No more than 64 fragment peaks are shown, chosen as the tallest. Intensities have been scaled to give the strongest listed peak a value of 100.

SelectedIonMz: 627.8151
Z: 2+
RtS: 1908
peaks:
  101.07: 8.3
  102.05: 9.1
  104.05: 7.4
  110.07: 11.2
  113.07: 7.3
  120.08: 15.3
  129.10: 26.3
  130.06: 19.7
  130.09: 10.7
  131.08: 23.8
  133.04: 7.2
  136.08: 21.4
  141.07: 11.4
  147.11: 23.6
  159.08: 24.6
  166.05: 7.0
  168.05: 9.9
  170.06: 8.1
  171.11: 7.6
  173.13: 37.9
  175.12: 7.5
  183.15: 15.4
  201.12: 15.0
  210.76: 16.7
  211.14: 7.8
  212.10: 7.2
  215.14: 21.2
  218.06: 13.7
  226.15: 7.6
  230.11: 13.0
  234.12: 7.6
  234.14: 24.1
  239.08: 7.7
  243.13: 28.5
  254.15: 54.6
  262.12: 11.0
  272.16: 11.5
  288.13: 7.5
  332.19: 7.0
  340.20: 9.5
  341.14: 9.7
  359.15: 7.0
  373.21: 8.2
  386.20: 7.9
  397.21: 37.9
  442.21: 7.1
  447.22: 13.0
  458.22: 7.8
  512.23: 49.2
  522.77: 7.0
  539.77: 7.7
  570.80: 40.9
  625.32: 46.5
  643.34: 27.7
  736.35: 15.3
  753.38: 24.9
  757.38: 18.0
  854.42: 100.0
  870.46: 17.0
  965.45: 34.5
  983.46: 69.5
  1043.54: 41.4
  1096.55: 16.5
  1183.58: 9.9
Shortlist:
1) ASLETQIDYSK - almost certain
Modified residues: none; Molecular formula: C54H87N13O21; Theoretical neutral mass: 1253.6139 Da; Mass error: +1.4 ppm; Intensity explained: 66%; Backbone bonds with an ion: 10 of 10; Precursor neutral mass: 1253.616 Da; Order not fixed by the main ion series: none
Assignments:
101.07  imm Q
102.05  imm E
129.10  y1-H2O
130.09  y1-NH3
131.08  a2
136.08  imm Y
141.07  b2-H2O
147.11  y1
159.08  b2
173.13  internal SL-CO
201.12  internal SL
212.10  internal TQ-H2O
215.14  internal LE-CO
230.11  internal TQ
234.14  y2
243.13  internal LE
254.15  b3-H2O
272.16  b3
341.14  internal ETQ-H2O
359.15  internal ETQ
397.21  y3
458.22  internal TQID
512.23  y4
539.77  y9-H2O^2+
625.32  y5
736.35  y6-NH3
753.38  y6
854.42  y7
965.45  y8-H2O
983.46  y8
1096.55  y9
1183.58  y10

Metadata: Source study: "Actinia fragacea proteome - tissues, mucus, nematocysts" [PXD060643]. organism=Actinia fragacea. Sample conditions: extract: SDT buffer protein extract, trypsin digest. The proteins underwent trypsin digestion. The instrument used was Q Exactive HF.